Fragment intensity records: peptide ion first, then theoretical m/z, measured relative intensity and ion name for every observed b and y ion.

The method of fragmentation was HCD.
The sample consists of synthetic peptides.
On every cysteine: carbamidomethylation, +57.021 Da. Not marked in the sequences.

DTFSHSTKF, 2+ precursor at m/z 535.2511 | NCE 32
(166.086, 100) <y1>;(217.082, 66) <b2>;(294.181, 41) <y2>;(310.164, 14) <y5²⁺>;(353.680, 21) <y6²⁺>;(427.214, 55) <y7²⁺>;
(452.712, 12) <b8²⁺>;(477.738, 34) <y8²⁺>;(482.261, 47) <y4>;(588.241, 16) <b5>;(619.320, 50) <y5>;(675.273, 23) <b6>;
(706.352, 88) <y6>;(776.321, 29) <b7>;(853.420, 79) <y7>;(904.416, 23) <b8>

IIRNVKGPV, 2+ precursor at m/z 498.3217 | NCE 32
(118.086, 1) <y1>;(215.139, 66) <y2>;(227.175, 3) <b2>;(272.160, 38) <y3>;(362.745, 2) <b6²⁺>;(383.277, 8) <b3>;
(385.238, 1) <y7²⁺>;(391.256, 9) <b7²⁺>;(400.255, 8) <y4>;(439.782, 12) <b8²⁺>;(441.780, 5) <y8²⁺>;(497.319, 9) <b4>;
(499.324, 2) <y5>;(596.388, 16) <b5>;(724.483, 100) <b6>;(769.468, 11) <y7>;(781.504, 41) <b7>;(882.552, 5) <y8>

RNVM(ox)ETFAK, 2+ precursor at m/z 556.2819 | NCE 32
(147.113, 100) <y1>;(218.150, 84) <y2>;(259.131, 5) <b4²⁺>;(271.151, 3) <b2>;(323.652, 7) <b5²⁺>;(365.218, 20) <y3>;
(370.220, 10) <b3>;(374.176, 23) <b6²⁺>;(447.711, 2) <b7²⁺>;(466.266, 20) <y4>;(483.229, 2) <b8²⁺>;(517.255, 17) <b4>;
(595.309, 3) <y5>;(646.298, 23) <b5>;(742.344, 1) <y6>;(747.345, 40) <b6>;(841.412, 1) <y7>;(894.414, 37) <b7>;
(955.455, 2) <y8>;(965.451, 30) <b8>

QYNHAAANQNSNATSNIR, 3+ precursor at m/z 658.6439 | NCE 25
(175.119, 10) <y1>;(288.203, 6) <y2>;(292.129, 3) <b2>;(295.666, 1) <y5²⁺>;(331.185, 1) <y6²⁺>;(343.156, 3) <b6²⁺>;
(378.675, 3) <b7²⁺>;(388.206, 3) <y7²⁺>;(402.246, 9) <y3>;(406.172, 1) <b3>;(431.723, 2) <y8²⁺>;(435.696, 21) <b8²⁺>;
(488.744, 6) <y9²⁺>;(489.278, 46) <y4>;(499.726, 36) <b9²⁺>;(543.231, 3) <b4>;(552.773, 7) <y10²⁺>;(556.747, 23) <b10²⁺>;
(590.326, 100) <y5>;(600.263, 31) <b11²⁺>;(609.795, 4) <y11²⁺>;(614.268, 7) <b5>;(645.313, 2) <y12²⁺>;(657.284, 10) <b12²⁺>;
(661.363, 75) <y6>;(685.305, 19) <b6>;(692.803, 25) <b13²⁺>;(743.327, 2) <b14²⁺>;(756.342, 26) <b7>;(775.406, 76) <y7>;
(841.901, 2) <y16²⁺>;(862.438, 67) <y8>;(870.385, 25) <b8>;(900.406, 1) <b17²⁺>;(976.481, 43) <y9>;(998.444, 14) <b9>;
(1104.539, 3) <y10>;(1112.487, 6) <b10>;(1199.519, 2) <b11>;(1218.582, 1) <y11>

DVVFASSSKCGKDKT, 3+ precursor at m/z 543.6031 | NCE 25
(120.066, 2) <y1>;(215.103, 62) <b2>;(248.160, 3) <y2>;(314.171, 21) <b3>;(354.671, 1) <y6²⁺>;(363.187, 1) <y3>;
(418.718, 1) <y7²⁺>;(461.237, 2) <b9²⁺>;(461.239, 2) <b4>;(462.234, 1) <y8²⁺>;(505.750, 3) <y9²⁺>;(532.277, 2) <b5>;
(541.253, 1) <b10²⁺>;(548.304, 1) <y5>;(549.266, 15) <y10²⁺>;(584.785, 34) <y11²⁺>;(619.309, 1) <b6>;(658.319, 89) <y12²⁺>;
(691.324, 1) <b13²⁺>;(707.853, 100) <y13²⁺>;(755.372, 1) <b14²⁺>;(757.388, 1) <y14²⁺>;(836.429, 1) <y7>;(923.461, 1) <y8>;
(1010.494, 1) <y9>;(1097.526, 1) <y10>;(1168.563, 1) <y11>

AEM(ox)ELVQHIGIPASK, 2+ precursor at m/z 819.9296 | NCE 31
(147.113, 5) <y1>;(201.087, 5) <b2>;(234.145, 19) <y2>;(305.182, 6) <y3>;(348.122, 8) <b3>;(402.235, 100) <y4>;
(477.165, 13) <b4>;(515.319, 4) <y5>;(525.309, 1) <y10²⁺>;(562.774, 1) <b10²⁺>;(572.340, 20) <y6>;(581.851, 2) <y11²⁺>;
(590.249, 10) <b5>;(646.372, 2) <y12²⁺>;(685.424, 10) <y7>;(689.317, 6) <b6>;(719.890, 9) <y13²⁺>;(784.411, 1) <y14²⁺>;
(817.376, 2) <b7>;(822.483, 17) <y8>;(950.542, 12) <y9>;(954.435, 10) <b8>;(1049.610, 15) <y10>;(1067.519, 10) <b9>;
(1124.541, 12) <b10>;(1162.694, 7) <y11>;(1237.625, 23) <b11>;(1291.737, 4) <y12>;(1405.714, 2) <b13>;(1438.772, 1) <y13>

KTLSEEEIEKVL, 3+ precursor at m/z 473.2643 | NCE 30
(132.102, 75) <y1>;(230.150, 8) <b2>;(231.170, 14) <y2>;(280.158, 2) <b5²⁺>;(301.200, 36) <y5²⁺>;(343.234, 25) <b3>;
(344.679, 3) <b6²⁺>;(359.265, 47) <y3>;(409.201, 4) <b7²⁺>;(430.266, 23) <b4>;(465.743, 12) <b8²⁺>;(488.308, 100) <y4>;
(559.309, 74) <b5>;(601.392, 58) <y5>;(643.846, 20) <b11²⁺>;(688.351, 65) <b6>;(730.435, 23) <y6>;(817.394, 74) <b7>;
(859.477, 3) <y7>;(930.478, 14) <b8>;(1059.520, 16) <b9>;(1187.615, 2) <b10>

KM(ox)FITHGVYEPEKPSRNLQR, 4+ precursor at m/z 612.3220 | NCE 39
(175.119, 87) <y1>;(303.178, 6) <y2>;(365.188, 6) <b9³⁺>;(387.702, 19) <b6²⁺>;(408.202, 9) <b10³⁺>;(416.213, 15) <b7²⁺>;
(499.796, 47) <y8²⁺>;(564.318, 10) <y9²⁺>;(603.983, 12) <y15³⁺>;(611.800, 28) <b10²⁺>;(612.844, 100) <y10²⁺>;(637.338, 14) <b5>;
(677.365, 13) <y11²⁺>;(758.897, 52) <y12²⁺>;(808.431, 15) <y13²⁺>;(836.942, 61) <y14²⁺>;(905.471, 15) <y15²⁺>;(955.995, 13) <y16²⁺>